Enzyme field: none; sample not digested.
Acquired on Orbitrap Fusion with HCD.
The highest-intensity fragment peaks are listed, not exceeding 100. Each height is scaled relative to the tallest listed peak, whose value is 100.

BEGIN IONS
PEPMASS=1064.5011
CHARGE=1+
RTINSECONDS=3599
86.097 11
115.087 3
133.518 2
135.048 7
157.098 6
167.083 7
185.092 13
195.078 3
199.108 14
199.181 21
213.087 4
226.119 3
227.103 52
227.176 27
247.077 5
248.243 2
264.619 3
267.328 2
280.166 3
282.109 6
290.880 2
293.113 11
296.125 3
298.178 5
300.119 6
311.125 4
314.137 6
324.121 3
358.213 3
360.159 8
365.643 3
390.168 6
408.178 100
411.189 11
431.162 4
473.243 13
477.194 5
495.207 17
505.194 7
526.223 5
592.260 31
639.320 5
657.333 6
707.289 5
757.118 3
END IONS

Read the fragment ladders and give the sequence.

Charge 1+ and m/z 1064.5011 put the neutral mass of the precursor at 1063.494 Da.

y ladder, starting at 19.018 for water plus a proton, read from the C-terminus:
y2 311.125: +292.107 = a gap that fits E + Y (order open)
y3 408.178: +97.053 = P
y4 495.207: +87.029 = S
y5 592.260: +97.053 = P
y6 707.289: +115.029 = D
Subtracting the last y ion from MH+: 357.21 = a gap of unknown composition

With a proton (1.007) as the starting point, the b ladder from the N-terminus reads:
b2 227.176: +226.169 = a mass that would fit L/I + L/I
b3 358.213: +131.037 = M
b4 473.243: +115.030 = D
b6 657.333: +184.090 = a gap that fits P + S (order open)
MH+ - H2O - last b ion: 389.16 = a gap of unknown composition

These singly charged ions give only part of the sequence: [226.169]MDPSP[292.107].

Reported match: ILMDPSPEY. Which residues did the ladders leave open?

IL accounts for the 226.169 gap (calc. 226.168).
EY accounts for the 292.107 gap (calc. 292.106).
Calculated mass 1063.490 Da; observed 1063.494 Da.

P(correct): 99%
Ions assigned:
ion	m/z
Imm-L/I	86.097
int. PS-CO	157.098
int. PS-H2O	167.083
int. PS	185.092
int. PE-CO	199.108
a2	199.181
int. DP	213.087
int. PE	227.103
b2	227.176
int. MD	247.077
int. DPS-H2O	282.109
y2-H2O	293.113
int. SPE-H2O	296.125
int. DPS	300.119
y2	311.125
int. SPE	314.137
b3	358.213
int. LMD	360.159
y3-H2O	390.168
y3	408.178
int. PSPE	411.189
int. MDPS	431.162
b4	473.243
y4-H2O	477.194
y4	495.207
y5	592.260
b6-H2O	639.320
b6	657.333
y6	707.289